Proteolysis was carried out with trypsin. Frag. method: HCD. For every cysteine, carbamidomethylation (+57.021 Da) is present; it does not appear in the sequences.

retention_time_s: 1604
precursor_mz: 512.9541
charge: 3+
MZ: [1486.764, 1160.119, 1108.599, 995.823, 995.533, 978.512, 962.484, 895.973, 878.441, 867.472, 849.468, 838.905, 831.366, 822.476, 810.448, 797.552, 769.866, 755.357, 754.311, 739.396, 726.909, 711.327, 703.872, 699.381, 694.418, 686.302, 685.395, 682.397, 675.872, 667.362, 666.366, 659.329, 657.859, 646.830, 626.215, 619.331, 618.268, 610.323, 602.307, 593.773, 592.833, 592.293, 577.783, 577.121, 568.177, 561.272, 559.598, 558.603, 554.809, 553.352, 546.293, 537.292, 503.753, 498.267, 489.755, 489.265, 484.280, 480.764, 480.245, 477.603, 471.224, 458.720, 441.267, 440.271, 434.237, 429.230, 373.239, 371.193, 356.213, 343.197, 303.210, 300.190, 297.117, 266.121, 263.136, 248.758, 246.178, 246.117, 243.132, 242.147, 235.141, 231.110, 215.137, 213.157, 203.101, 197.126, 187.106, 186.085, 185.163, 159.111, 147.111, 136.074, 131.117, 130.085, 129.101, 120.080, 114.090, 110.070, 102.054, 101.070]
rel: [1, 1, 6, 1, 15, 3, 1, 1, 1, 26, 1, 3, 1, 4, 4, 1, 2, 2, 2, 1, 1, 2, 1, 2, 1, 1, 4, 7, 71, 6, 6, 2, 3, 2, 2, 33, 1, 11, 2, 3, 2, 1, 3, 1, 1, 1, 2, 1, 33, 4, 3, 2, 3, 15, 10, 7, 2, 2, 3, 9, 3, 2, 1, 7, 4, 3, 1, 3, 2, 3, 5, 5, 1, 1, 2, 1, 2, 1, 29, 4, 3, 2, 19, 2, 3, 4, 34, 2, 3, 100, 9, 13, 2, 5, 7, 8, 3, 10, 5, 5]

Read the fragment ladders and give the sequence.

The precursor ion (m/z 512.9541, charge 3+) has a neutral mass of 1535.840 Da.

y ions in order from the C-terminus, measured from water plus a proton (19.018):
y1 147.111: +128.093 = K
y2 303.210: +156.099 = R
y3 440.271: +137.061 = H
y4 553.352: +113.081 = L/I
y5 682.397: +129.045 = E
y6 810.448: +128.051 = Q
y7 867.472: +57.024 = G
y8 995.533: +128.061 = Q
y9 1108.599: +113.066 = L/I
Delta mass, final y ion to intact peptide (MH+): 428.25 = an unassigned stretch

b ions, from the N-terminus, starting at a proton (1.007):
b? 187.106: +186.099 = a gap consistent with W, or S + V
b? 300.190: +113.084 = L/I
b? 429.230: +129.040 = E

Together the steps give [186.099]LELQGQELHRK, with each open stretch written as its mass. Each L may be isoleucine.

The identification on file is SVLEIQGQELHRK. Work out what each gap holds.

- SV: calculated 186.100, observed 186.099
The peptide's calculated mass is 1535.842 Da.

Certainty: 99%
Peaks accounted for: 147.111 y1 | 303.210 y2 | 440.271 y3 | 553.352 y4 | 682.397 y5 | 810.448 y6 | 867.472 y7 | 434.237 y7²⁺ | 995.533 y8 | 498.267 y8²⁺ | 1108.599 y9 | 554.809 y9²⁺ | 619.331 y10²⁺ | 675.872 y11²⁺ | 187.106 b2 | 300.190 b3 | 429.230 b4 | 129.101 y1-H2O | 130.085 y1-NH3 | 849.468 y7-H2O | 978.512 y8-NH3 | 489.265 y8-H2O²⁺ | 489.755 y8-NH3²⁺ | 546.293 y9-NH3²⁺ | 610.323 y10-H2O²⁺ | 667.362 y11-NH3²⁺ | 159.111 a2 | 185.163 internal VL-CO | 186.085 internal QG | 213.157 internal VL | 215.137 internal LE-CO | 242.147 internal IQ | 243.132 internal LE | 356.213 internal LEI | 101.070 imm(Q) | 102.054 imm(E) | 110.070 imm(H)